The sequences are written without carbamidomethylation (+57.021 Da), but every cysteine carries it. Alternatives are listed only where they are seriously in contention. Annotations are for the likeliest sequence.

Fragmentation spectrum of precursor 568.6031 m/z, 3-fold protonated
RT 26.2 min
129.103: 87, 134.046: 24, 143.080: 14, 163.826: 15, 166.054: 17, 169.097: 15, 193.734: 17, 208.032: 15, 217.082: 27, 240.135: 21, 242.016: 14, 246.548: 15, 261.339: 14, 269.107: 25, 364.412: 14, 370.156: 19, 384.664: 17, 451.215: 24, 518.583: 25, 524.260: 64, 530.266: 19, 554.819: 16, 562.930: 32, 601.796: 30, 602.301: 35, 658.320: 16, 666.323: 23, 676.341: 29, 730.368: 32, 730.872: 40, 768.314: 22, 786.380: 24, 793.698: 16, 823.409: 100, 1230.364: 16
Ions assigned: 134.046 -> y1+; 217.082 -> a2+; 384.664 -> b6++; 524.260 -> y9-H2O++; 530.266 -> y13+++; 562.930 -> p-NH3+++; 601.796 -> y10++; 602.301 -> y10++ isotope; 666.323 -> y11++; 676.341 -> y6+; 730.368 -> y12++; 730.872 -> y12++ isotope; 768.314 -> b6+; 786.380 -> y13-NH3++; 823.409 -> y7+
Possible sequences:
1) DEKEHEIFKRSGND (0.99)
Modifications: none; Formula: C71H110N22O27; Theoretical neutral mass: 1702.7911 Da; Mass error: -2.1 ppm; Intensity explained: 56%; Bonds covered: 8 of 13; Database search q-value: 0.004; Protein: DnaJ homolog subfamily A member 1 (LOC113500490, A0A7E5W8U8); Location: 250-263; Observed mass: 1702.787 Da; Peptide ends: one end was not made by the enzyme; Residues the ladder does not order: H5-E6, K9-N13

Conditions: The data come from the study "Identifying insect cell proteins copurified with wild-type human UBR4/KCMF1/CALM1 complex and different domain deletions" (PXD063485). Source organism: Trichoplusia ni. Experimental condition: strain: High Five cells; material: purified recombinant human UBR4/KCMF1/CALM1 complex with copurified insect proteins; extract: HisTrap affinity and size-exclusion purification. The protease here was Asp-N. Acquired on Orbitrap Exploris 480 with HCD.